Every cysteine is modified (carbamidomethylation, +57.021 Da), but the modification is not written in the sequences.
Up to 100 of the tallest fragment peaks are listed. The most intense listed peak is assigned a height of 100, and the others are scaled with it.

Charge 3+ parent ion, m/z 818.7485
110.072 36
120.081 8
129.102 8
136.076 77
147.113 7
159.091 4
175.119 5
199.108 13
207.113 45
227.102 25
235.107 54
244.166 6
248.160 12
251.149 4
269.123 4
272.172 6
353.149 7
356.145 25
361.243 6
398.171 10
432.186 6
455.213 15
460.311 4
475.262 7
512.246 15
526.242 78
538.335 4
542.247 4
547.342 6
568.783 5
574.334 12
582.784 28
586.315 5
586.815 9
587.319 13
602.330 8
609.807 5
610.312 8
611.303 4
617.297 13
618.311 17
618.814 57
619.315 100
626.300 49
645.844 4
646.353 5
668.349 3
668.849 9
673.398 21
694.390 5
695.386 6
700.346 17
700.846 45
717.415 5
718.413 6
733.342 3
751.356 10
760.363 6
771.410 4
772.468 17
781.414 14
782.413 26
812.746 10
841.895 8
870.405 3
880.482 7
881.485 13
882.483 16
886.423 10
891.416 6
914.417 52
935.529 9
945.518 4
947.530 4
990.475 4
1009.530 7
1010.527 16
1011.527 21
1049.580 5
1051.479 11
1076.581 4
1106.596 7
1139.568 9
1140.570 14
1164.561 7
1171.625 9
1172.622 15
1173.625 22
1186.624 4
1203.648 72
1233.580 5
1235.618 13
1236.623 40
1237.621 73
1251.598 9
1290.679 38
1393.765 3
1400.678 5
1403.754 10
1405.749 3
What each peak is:
175.119	y1
475.262	y4
574.334	y5
673.398	y6
772.468	y7
935.529	y8
1049.580	y9
1106.596	y10
1203.648	y11
602.330	y11^2
1290.679	y12
645.844	y12^2
1403.754	y13
751.356	b6
914.417	b7
1051.479	b8
526.242	b8^2
1164.561	b9
582.784	b9^2
1251.598	b10
626.300	b10^2
760.363	b13^2
841.895	b14^2
891.416	b15^2
1140.570	b20^2
1186.624	y11-17
733.342	b6-18
1233.580	b10-18
617.297	b10-18^2
886.423	a7
812.746	prec-18^3
251.149	internal HL
269.123	internal PGN
432.186	internal PGNY
110.072	immonium H
120.081	immonium F
136.076	immonium Y
ID: RNFTMTYHLSPGNYVVVAQTR, secure, 99%
PTMs: none
Elemental formula: C109H168N32O31S
Monoisotopic mass: 2453.2274 Da
Error: -1.5 ppm
Explained intensity: 42%
Backbone bonds with an ion: 13 of 20
Protein: Calpain-13 (CAPN13, Q6MZZ7)
Position in protein: 443-463
Residues whose order the peaks leave open: R1-T6, A18-T20

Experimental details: The sample material stems from Homo sapiens. Cleavage enzyme: trypsin. Fragmented using HCD.